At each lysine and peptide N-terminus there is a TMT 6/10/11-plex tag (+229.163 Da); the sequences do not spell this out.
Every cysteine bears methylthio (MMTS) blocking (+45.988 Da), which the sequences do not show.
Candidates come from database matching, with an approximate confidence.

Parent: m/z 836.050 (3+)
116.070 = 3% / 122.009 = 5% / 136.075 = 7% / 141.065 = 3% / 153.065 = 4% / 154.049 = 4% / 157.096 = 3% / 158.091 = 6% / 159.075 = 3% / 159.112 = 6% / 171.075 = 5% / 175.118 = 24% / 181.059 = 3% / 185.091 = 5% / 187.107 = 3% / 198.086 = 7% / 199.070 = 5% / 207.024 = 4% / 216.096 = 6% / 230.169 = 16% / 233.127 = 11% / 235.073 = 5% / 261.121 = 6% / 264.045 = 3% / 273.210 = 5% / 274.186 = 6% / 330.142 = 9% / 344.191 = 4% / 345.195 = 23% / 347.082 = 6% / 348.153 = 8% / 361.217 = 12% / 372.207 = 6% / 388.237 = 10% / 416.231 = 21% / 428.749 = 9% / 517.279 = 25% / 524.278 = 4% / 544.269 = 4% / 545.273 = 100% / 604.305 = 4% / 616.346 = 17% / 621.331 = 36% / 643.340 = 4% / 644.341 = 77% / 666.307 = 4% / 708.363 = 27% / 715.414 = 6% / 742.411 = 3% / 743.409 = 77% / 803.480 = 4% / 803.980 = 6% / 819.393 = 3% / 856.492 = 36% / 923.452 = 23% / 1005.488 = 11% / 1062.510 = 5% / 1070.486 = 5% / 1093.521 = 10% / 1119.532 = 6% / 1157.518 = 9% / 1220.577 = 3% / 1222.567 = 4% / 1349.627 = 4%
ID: DAEVVLCGGTESM[Oxidation]SQSPYSVR, probability 0.99
Theoretical neutral mass: 2505.1389 Da
Bond coverage: 19 of 20
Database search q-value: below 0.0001
Precursor neutral mass: 2505.128 Da
Stretches of unproven order: S14-Q15
Annotation: imm. Y at 136.075, GT-18 internal at 141.065, SP-28 internal at 157.096, y1-17 at 158.091, GT internal at 159.075, SV-28 internal at 159.112, y1 at 175.118, SP internal at 185.091, SV internal at 187.107, SQ-18 internal at 198.086, CG internal at 207.024, SQ internal at 216.096, whole tag at 230.169, PY-28 internal at 233.127, SM[Oxidation] internal at 235.073, PY internal at 261.121, CGG internal at 264.045, y2 at 274.186, SPY-18 internal at 330.142, y3-17 at 344.191, b1 at 345.195, SPY internal at 348.153, y3 at 361.217, a2 at 388.237, b2 at 416.231, a3 at 517.279, y4 at 524.278, b3 at 545.273, y5-17 at 604.305, a4 at 616.346, y5 at 621.331, b4 at 644.341, y6 at 708.363, a5 at 715.414, b5 at 743.409, y7-17 at 819.393, b6 at 856.492, y8 at 923.452, b7 at 1005.488, b8 at 1062.510, y9 at 1070.486, y10-64 at 1093.521, b9 at 1119.532, y10 at 1157.518, b10 at 1220.577, y11-64 at 1222.567, b11 at 1349.627

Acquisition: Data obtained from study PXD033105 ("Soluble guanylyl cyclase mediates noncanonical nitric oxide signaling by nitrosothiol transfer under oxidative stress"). Organisms in this study: Mus musculus and Rattus norvegicus. The study asks how soluble guanylyl cyclase (GC1) alpha subunit transfers nitrosothiols to other proteins (transnitrosation) under oxidative stress, including to oxidized thioredoxin 1 and RhoA. Cysteine S-nitrosation targets were identified by TMT-labelled quantitative proteomics with biotin-switch enrichment of modified peptides. Digested with trypsin. MS used: Q Exactive HF.